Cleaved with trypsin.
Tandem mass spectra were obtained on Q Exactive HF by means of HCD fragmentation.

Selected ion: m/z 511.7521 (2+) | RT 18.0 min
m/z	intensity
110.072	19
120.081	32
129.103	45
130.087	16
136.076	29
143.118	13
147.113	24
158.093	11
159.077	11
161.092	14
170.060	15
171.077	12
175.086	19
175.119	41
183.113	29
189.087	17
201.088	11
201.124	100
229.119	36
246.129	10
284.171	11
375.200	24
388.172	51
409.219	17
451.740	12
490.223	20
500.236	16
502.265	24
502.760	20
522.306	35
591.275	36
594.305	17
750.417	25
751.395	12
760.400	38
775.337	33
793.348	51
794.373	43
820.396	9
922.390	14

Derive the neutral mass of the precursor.
1021.490 Da = 2 × (m/z − 1.00728).

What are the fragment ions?
y1 (147.113), y2 (284.171), y4 (594.305), b2 (229.119), y1-H2O (129.103), y1-NH3 (130.087), a2 (201.124), imm. H (110.072), imm. F (120.081), imm. Y (136.076)

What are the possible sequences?
EVAEYFHK - 0.95

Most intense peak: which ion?
Peak m/z 201.124 -> a2: the first 2 residues (EV), charge 1+, minus CO.

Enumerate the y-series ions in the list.
y1, y2 and y4.